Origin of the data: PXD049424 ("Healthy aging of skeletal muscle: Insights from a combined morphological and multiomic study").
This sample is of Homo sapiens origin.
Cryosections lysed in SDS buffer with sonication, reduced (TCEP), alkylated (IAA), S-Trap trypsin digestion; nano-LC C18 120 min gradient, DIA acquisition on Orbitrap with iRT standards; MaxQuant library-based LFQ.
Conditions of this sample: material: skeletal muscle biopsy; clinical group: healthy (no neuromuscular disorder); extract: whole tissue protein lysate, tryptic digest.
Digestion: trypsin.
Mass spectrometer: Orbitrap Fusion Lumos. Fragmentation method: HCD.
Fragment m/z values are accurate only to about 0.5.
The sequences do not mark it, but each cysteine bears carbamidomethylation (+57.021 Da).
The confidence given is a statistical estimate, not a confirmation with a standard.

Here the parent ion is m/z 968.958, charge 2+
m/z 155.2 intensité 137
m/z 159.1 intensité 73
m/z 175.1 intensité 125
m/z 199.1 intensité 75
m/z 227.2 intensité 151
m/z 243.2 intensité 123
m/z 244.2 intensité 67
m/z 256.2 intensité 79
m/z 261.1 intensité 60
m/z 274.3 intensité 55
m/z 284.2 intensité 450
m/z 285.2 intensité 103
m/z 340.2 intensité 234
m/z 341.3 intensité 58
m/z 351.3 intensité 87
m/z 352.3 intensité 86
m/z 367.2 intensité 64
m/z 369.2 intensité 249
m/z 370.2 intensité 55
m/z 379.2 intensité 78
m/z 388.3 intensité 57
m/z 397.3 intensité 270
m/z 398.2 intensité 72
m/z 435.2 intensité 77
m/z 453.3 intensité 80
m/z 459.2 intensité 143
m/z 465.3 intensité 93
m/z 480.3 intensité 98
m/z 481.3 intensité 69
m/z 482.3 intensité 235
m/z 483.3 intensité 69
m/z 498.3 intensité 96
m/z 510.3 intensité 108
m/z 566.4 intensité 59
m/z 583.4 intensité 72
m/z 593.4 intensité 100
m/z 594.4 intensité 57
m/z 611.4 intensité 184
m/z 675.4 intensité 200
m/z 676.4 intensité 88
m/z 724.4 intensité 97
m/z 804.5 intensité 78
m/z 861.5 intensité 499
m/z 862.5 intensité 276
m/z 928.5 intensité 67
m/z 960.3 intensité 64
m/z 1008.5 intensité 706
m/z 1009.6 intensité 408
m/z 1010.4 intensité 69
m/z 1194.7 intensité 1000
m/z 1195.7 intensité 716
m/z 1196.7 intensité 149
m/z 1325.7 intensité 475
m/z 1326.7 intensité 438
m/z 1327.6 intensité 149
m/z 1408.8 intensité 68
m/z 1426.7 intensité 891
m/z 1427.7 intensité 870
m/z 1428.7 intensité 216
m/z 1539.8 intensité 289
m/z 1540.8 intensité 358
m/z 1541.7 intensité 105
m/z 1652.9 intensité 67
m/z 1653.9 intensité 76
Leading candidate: GPELLTMWFGESEANVR via the M+1 peak
How sure: 60%
Neutral mass: 1935.901 Da (M+1 peak)
Fragment assignments: y10+ at 1194.7; y12+ at 1426.7; y12+ isotope at 1427.7; y10+ isotope at 1195.7; y9+ at 1008.5; y8+ at 861.5; y11+ at 1325.7; b3+ at 284.2; y11+ isotope at 1326.7; y9+ isotope at 1009.6; y13+ at 1539.8; y8+ isotope at 862.5; b4+ at 397.3; a4+ at 369.2; a5+ at 482.3; y6+ at 675.4; b6+ at 611.4; y4+ at 459.2; b2+ at 155.2; y1+ at 175.1; b5+ at 510.3; b6-H2O+ at 593.4; b7-H2O+ at 724.4; y6+ isotope at 676.4; y7+ at 804.5; b4-H2O+ at 379.2; y14+ isotope at 1653.9; immonium W at 159.1; a6+ at 583.4; b4+ isotope at 398.2; y12-H2O+ at 1408.8; b8+ at 928.5; y14+ at 1652.9; y3+ at 388.3; y2+ at 274.3